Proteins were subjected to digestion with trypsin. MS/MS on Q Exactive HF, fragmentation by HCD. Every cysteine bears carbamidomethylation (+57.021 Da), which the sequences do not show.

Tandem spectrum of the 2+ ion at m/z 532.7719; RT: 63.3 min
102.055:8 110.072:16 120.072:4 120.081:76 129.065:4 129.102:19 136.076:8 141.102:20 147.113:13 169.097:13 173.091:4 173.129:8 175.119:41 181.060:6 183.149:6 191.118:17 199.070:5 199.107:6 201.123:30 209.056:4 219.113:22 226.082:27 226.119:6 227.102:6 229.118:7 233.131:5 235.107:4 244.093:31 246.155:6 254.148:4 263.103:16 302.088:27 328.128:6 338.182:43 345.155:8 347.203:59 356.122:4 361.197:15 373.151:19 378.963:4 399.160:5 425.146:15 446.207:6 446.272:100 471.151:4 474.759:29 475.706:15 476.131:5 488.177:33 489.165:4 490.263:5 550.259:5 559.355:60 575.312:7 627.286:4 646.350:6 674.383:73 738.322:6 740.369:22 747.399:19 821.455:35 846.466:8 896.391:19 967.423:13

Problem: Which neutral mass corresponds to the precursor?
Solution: Evaluating 2 × (m/z − 1.00728) gives 1063.529 Da.

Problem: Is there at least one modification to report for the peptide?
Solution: No, none to report.

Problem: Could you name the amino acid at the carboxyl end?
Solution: Arginine, symbol R.

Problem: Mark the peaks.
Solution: 175.119 y1, 246.155 y2, 347.203 y3, 446.272 y4, 559.355 y5, 674.383 y6, 821.455 y7, 244.093 b2, 226.082 b2-H2O, 373.151 b3-H2O, 488.177 b4-H2O, 489.165 b4-NH3, 102.055 a1, 173.091 internal TA, 173.129 internal VT-CO, 201.123 internal VT, 229.118 internal DI, 235.107 internal FD-CO, 263.103 internal FD, 120.081 F immonium

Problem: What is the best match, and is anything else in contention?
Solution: ENFDIVTAR, probability 0.99
Probably co-isolated: AFVTASELAR, 2+, precursor 532.79. Ions: 219.113 b2, 490.263 b5, 575.312 y5, 646.350 y6, 747.399 y7, 846.466 y8